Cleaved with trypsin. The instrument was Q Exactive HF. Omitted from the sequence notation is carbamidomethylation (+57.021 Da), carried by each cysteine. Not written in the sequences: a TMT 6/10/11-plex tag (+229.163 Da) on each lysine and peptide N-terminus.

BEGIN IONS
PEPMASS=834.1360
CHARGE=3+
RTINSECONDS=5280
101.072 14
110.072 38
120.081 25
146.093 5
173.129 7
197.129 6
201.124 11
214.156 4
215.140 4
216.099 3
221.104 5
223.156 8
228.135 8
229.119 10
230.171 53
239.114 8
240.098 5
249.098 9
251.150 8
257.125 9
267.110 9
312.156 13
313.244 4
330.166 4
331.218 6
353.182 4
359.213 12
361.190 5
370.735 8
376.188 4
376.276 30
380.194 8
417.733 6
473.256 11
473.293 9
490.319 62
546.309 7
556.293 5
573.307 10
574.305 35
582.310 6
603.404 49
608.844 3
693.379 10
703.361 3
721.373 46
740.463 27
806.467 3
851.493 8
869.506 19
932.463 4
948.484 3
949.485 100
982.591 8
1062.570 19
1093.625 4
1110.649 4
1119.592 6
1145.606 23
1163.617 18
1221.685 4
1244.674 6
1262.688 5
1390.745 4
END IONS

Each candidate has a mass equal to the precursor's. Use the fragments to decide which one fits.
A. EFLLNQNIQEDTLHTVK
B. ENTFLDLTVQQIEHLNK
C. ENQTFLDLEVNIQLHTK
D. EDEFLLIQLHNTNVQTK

Answer B: ENTFLDLTVQQIEHLNK. b and y ion matches: 2 for A, 17 for B, 3 for C and 2 for D.

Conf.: very high
Ions assigned: 949.485 b6; 490.319 y2; 230.171 cleaved tag; 603.404 y3; 721.373 b4; 110.072 immonium H; 574.305 b3; 376.276 y1; 740.463 y4; 120.081 immonium F; 1145.606 b8-H2O; 869.506 y5; 1062.570 b7; 1163.617 b8; 101.072 immonium Q; 312.156 internal-DLT-H2O; 359.213 b1; 201.124 internal-TV; 473.256 b2; 693.379 a4; 229.119 internal-LD; 267.110 internal-EH; 249.098 internal-EH-H2O; 473.293 y2-NH3; 257.125 internal-QQ; 228.135 internal-VQ; 982.591 y6; 851.493 y5-H2O; 370.735 y4²⁺; 380.194 internal-IEH; 223.156 internal-HL-CO; 239.114 internal-EH-CO; 251.150 internal-HL; 546.309 a3; 173.129 internal-TV-CO; 197.129 internal-LT-H2O; 1244.674 b9-H2O; 331.218 a1; 1262.688 b9; 556.293 b3-H2O; 376.188 internal-FLD; 1093.625 y7-NH3; 1390.745 b10; 932.463 b6-NH3; 1221.685 y8-NH3; 215.140 internal-LT; 1110.649 y7; 330.166 internal-DLT; 703.361 b4-H2O; 216.099 internal-NT